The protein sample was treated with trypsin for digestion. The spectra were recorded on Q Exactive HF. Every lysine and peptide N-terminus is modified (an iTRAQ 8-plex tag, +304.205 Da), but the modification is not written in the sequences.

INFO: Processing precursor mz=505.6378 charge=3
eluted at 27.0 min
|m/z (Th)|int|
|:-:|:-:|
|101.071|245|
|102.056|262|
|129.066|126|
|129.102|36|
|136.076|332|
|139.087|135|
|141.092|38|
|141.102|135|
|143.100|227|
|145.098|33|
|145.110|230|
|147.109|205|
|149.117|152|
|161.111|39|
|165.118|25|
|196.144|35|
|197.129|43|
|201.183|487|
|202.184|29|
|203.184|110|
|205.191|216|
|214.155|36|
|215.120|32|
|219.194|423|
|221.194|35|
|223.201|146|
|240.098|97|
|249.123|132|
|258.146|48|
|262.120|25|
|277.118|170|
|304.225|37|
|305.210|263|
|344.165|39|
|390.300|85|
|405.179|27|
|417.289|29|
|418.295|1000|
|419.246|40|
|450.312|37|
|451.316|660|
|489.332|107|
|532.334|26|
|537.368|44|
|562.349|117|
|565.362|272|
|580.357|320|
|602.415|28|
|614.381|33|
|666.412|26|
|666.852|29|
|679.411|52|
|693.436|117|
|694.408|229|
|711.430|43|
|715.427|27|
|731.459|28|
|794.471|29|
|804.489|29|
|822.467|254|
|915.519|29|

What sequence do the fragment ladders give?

For precursor m/z 505.6378 and charge 3+: neutral mass 1513.892 Da.

y-ion series, C-terminus onward, starting at 19.018 (water plus a proton):
y1 451.316: +432.298 = K(+304.21)
y2 580.357: +129.041 = E
y3 693.436: +113.079 = L/I
Delta mass, final y ion to intact peptide (MH+): 821.46 = a gap, left open

b fragments, read from the N-terminus, starting with one proton (1.007):
b1 418.295: +417.288 = L/I with the terminal +304.21
b2 565.362: +147.067 = F
b3 694.408: +129.046 = E
b4 822.467: +128.059 = Q
From the end of the b ladder to the whole peptide (MH+, less water): 674.42 = a gap, left open

The sequence assigned to this spectrum is IFEQIEK, and its computed mass is 1513.897 Da. Caveat: nothing in these steps tells L from I.

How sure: 99%
Matched peaks: Q immonium (101.071); E immonium (102.056); cleaved tag (305.210); a1 (390.300); b1 (418.295); y1 (451.316); a2 (537.368); y2-H2O (562.349); b2 (565.362); y2 (580.357); a3 (666.412); y3 (693.436); b3 (694.408); a4 (794.471); y4-NH3 (804.489); b4 (822.467)